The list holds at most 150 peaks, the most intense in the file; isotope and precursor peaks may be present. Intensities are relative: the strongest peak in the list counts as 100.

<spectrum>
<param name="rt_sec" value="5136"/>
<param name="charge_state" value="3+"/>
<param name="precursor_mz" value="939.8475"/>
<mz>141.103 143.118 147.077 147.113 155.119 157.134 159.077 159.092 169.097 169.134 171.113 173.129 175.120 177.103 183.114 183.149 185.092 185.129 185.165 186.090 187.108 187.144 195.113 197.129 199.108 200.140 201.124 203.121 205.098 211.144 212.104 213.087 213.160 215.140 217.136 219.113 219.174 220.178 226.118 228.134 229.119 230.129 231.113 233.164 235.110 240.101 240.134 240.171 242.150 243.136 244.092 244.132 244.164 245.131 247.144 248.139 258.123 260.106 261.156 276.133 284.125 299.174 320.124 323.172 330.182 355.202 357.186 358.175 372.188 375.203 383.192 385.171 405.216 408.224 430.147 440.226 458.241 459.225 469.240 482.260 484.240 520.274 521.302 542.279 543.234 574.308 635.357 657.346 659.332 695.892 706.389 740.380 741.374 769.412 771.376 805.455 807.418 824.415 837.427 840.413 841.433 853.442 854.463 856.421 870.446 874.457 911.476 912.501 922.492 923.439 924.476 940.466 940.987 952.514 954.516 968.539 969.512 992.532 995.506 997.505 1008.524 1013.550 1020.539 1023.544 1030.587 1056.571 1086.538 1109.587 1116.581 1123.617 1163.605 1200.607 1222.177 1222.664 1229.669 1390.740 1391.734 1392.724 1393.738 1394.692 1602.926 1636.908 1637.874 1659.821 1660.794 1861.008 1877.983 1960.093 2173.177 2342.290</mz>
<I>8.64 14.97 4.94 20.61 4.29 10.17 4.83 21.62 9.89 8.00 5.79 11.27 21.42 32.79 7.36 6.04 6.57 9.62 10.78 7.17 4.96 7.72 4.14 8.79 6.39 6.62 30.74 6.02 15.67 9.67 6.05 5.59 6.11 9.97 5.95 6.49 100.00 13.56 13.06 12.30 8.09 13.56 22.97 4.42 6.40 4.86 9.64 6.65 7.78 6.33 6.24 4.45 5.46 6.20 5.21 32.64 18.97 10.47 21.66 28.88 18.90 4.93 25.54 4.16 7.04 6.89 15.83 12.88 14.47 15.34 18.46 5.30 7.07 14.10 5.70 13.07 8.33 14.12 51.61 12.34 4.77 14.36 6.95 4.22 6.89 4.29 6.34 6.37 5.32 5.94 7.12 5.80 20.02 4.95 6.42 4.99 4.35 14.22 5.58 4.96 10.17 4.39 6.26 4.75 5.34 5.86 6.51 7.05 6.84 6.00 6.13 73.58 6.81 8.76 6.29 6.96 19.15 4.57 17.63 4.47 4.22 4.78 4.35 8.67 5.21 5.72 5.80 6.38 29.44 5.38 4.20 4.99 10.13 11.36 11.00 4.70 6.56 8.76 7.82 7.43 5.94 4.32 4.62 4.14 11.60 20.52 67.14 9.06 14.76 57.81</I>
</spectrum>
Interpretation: QFVTPADVVSGNPK[+14.0157]LNLAFVANLFNK (confidence 80%); or another sequence or form (confidence 20%)
Ion assignments: 147.113 (y1); 244.132 (y2-NH3); 248.139 (a2); 258.123 (b2-H2O); 261.156 (y2); 276.133 (b2); 284.125 (internal PAD); 357.186 (b3-H2O); 358.175 (b3-NH3); 375.203 (b3); 383.192 (internal PADV); 385.171 (internal TPAD); 408.224 (y3); 458.241 (b4-H2O); 459.225 (b4-NH3); 482.260 (internal PADVV); 521.302 (y4); 635.357 (y5); 706.389 (y6); 805.455 (y7); 840.413 (b8-H2O); 841.433 (b16^2); 922.492 (y17-NH3^2); 952.514 (y8); 1023.544 (y9); 1056.571 (b20^2); 1222.177 (y23^2); 1602.926 (y14); 1861.008 (y17); 1960.093 (y18); 2342.290 (y22)

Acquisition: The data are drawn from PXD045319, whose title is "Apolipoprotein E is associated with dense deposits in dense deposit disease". Origin (species): Homo sapiens. The peptides result from digestion with trypsin.